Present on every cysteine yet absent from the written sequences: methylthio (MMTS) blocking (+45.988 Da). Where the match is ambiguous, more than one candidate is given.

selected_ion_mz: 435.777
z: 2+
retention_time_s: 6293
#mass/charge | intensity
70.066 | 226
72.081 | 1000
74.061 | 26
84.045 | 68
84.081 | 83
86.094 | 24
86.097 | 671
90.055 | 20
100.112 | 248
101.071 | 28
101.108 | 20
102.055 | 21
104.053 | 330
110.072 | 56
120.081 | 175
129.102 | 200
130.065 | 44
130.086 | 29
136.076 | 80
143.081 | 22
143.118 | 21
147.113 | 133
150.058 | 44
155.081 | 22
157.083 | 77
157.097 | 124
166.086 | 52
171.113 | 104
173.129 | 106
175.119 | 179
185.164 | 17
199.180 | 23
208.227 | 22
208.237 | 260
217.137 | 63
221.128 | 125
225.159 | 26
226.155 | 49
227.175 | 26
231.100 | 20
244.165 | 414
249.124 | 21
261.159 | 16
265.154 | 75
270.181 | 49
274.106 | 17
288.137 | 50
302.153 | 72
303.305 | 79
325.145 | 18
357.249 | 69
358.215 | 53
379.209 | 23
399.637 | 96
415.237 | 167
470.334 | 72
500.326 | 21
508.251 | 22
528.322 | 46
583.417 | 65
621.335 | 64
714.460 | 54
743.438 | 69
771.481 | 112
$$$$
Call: VGMILLPK - 99%
Chemical formula: C41H75N9O9S
Monoisotopic mass: 869.5408 Da
Cleavages seen: 7 of 7
Precursor neutral mass: 869.539 Da
Residues whose order the peaks leave open: none
What each peak is: y1 (147.113), y2 (244.165), y3 (357.249), y4 (470.334), y5 (583.417), y6 (714.460), y7 (771.481), b2 (157.097), b3 (288.137), y1-NH3 (130.086), y2-H2O (226.155), a2 (129.102), internal-IL-CO (199.180), internal-IL (227.175), internal-GMI (302.153), internal-MIL (358.215), internal-GMIL (415.237), immonium P (70.066), immonium V (72.081), immonium K-NH3 (84.081), immonium L/I (86.097), immonium K (101.108), immonium M (104.053)

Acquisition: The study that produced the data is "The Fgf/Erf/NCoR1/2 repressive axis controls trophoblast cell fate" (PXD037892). Derived from Mus musculus. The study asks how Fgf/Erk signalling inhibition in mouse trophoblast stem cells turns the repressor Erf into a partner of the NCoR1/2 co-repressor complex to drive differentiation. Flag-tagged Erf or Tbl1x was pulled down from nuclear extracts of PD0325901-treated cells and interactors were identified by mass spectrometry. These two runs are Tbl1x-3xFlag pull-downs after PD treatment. Sample details: strain: TSGFP trophoblast stem cell line; material: trophoblast stem cells; genotype: Tbl1x-3xFlag overexpression; treatment: PD0325901; dose: 3 µM; extract: anti-FLAG co-immunoprecipitation of nuclear extract, on-bead digest; method: Q Exactive HF. Peptides were generated by digestion with trypsin. Frag. method: HCD.